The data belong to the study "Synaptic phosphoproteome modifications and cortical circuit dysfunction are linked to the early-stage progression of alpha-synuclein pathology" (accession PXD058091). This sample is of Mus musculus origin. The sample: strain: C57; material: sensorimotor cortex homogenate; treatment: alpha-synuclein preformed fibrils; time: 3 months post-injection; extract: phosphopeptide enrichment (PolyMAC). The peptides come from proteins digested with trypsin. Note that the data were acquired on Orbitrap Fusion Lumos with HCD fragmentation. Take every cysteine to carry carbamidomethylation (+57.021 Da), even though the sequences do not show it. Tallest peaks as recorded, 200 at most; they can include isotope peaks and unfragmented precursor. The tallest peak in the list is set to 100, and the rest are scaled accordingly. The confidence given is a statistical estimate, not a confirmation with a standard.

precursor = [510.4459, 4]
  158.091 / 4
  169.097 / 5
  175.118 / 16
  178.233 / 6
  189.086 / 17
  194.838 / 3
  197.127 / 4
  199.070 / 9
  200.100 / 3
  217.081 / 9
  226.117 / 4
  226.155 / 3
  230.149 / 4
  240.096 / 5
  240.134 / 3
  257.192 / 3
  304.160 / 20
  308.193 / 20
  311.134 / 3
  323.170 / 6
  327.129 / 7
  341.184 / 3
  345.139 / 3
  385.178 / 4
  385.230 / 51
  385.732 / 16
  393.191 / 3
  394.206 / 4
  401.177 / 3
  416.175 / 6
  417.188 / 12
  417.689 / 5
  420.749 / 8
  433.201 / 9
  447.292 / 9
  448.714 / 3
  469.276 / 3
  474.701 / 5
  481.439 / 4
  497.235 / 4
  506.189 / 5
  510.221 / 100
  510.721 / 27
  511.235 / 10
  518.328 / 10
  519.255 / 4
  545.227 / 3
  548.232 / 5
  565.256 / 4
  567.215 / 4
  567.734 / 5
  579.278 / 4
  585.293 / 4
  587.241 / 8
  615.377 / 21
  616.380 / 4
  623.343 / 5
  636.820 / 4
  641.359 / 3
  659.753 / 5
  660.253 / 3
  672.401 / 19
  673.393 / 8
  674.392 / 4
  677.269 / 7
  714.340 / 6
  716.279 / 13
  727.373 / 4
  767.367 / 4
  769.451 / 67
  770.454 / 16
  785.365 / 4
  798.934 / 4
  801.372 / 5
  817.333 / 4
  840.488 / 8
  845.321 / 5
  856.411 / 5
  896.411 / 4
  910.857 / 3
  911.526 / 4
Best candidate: QLDHES(+79.97)DDADREDEER, probability 0.99
Elemental formula: C75H116N25O40P; Theoretical neutral mass: 2037.7549 Da; Precursor mass error: -0.2 ppm; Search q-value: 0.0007; Taxon: Mus musculus; Precursor neutral mass: 2037.754 Da; Order not fixed by the main ion series: Q1-D7, D8-A9
Labelled peaks:
175.12: y1
304.16: y2
433.20: y3
548.23: y4
677.27: y5
417.19: y6++
474.70: y7++
567.73: y9++
158.09: y1-NH3
416.18: y3-NH3
659.75: y11-H3PO4++
506.19: p-NH3++++
417.69: y6++ 13C
660.25: y11-H3PO4++ 13C